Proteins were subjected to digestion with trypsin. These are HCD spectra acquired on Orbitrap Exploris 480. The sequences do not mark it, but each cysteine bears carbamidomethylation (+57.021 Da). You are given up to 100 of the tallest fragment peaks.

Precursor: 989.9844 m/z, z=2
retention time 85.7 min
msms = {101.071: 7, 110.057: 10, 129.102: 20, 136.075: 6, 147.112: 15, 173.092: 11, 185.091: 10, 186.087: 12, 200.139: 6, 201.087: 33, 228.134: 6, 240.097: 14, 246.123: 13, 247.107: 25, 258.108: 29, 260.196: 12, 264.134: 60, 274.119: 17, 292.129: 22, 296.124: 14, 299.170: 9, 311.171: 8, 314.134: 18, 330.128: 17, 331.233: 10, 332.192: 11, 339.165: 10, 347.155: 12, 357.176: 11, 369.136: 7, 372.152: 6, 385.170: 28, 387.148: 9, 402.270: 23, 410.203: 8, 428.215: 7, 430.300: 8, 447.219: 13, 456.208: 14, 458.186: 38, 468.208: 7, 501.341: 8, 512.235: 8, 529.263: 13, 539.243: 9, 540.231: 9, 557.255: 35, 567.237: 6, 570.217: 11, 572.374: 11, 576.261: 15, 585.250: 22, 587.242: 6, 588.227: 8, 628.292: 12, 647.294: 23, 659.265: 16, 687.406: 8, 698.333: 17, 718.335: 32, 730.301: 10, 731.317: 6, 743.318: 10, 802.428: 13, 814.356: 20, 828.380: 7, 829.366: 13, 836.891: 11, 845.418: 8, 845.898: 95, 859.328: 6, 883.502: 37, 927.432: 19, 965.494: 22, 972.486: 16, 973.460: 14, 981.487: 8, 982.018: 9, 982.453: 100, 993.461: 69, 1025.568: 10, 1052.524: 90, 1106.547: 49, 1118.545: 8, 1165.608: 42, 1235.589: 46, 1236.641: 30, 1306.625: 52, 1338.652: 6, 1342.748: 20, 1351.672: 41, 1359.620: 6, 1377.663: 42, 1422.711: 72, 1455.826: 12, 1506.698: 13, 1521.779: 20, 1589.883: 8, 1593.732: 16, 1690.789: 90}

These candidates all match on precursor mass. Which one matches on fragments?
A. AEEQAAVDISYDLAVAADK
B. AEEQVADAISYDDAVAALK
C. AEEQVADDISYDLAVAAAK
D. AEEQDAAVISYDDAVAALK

AEEQVADAISYDDAVAALK (B).

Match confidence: 0.99
Assigned peaks:
1052.524 y10
1422.711 y14
1165.608 y11
1351.672 y13
458.186 b4
557.255 b5
201.087 b2
1236.641 y12
258.108 internal-ADA
402.270 y4
965.494 y9
1521.779 y15
129.102 y1-H2O
814.356 b8
927.432 b9
330.128 b3
147.112 y1
529.263 a5
802.428 y8
628.292 b6
260.196 y2
173.092 a2
572.374 y6
357.176 internal-EQV
743.318 b7
339.165 internal-EQV-H2O
331.233 y3
299.170 internal-QVA
387.148 internal-EEQ
539.243 b5-H2O
540.231 b5-NH3
687.406 y7
501.341 y5
428.215 internal-EQVA
101.071 immonium Q
136.075 immonium Y